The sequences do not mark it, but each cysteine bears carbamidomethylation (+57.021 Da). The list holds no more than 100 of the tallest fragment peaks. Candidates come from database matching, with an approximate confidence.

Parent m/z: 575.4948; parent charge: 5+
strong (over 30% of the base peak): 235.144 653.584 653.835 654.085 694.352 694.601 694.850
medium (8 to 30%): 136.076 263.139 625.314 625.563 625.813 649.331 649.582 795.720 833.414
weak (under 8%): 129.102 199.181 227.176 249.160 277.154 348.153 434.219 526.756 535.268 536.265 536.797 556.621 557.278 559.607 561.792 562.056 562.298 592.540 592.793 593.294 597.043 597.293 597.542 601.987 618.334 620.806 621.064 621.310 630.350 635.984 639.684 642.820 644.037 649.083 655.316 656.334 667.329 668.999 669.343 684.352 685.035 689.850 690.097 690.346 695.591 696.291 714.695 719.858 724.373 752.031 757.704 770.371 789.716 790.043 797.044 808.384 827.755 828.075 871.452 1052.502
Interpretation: VYLLNEHVKTHTEEKPFICTVCR
Confidence in the match: 0.99
PTMs: only the fixed ones
Precursor error: +0.4 ppm
Explained intensity: 17%
Cleavages seen: 17 of 22
Order not fixed by the main ion series: V1-Y2, E14-K15, P16-F17, V21-R23
Assignments:
y3: 434.219
y4: 535.268
y5^2: 348.153
y6: 808.384
y8: 1052.502
y8^2: 526.756
y10^2: 655.316
y11^2: 719.858
y12^2: 770.371
y13^3: 559.607
y14^3: 593.294
y15^3: 635.984
y16^3: 668.999
y17^3: 714.695
y18^3: 757.704
y19^3: 795.720
y20^3: 833.414
b2: 263.139
a2: 235.144
Y immonium: 136.076

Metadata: Experimental condition: run type: standard. Precursors were fragmented using HCD. Origin: chemical peptide synthesis.